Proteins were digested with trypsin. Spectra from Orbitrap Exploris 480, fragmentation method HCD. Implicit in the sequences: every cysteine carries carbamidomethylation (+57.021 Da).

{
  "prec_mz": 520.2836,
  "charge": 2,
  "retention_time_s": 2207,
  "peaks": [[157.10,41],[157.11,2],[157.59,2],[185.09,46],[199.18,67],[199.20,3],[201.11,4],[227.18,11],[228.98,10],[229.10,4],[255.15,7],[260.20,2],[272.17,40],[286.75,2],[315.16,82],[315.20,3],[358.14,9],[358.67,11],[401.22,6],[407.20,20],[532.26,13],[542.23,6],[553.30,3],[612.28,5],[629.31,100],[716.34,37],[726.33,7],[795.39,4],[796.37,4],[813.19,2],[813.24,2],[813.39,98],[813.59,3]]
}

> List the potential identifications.
LIPSPMEPR (99%)

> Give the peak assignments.
mz,ion
157.10,PS-CO internal
185.09,PS internal
199.18,a2
201.11,PM-CO internal
227.18,b2
229.10,PM internal
255.15,y2-NH3
272.17,y2
315.16,y5++
358.14,PME internal
358.67,y6++
401.22,y3
407.20,y7++
532.26,y4
542.23,PSPME internal
612.28,y5-NH3
629.31,y5
716.34,y6
795.39,y7-H2O
796.37,y7-NH3
813.39,y7

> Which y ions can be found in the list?
y2, y3, y4, y5, y6 and y7.

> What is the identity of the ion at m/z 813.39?
m/z 813.39 is y7: the last 7 residues (PSPMEPR), charge 1+.

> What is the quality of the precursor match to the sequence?
The calculated value is m/z 520.2839, and the resulting error is -0.5 ppm.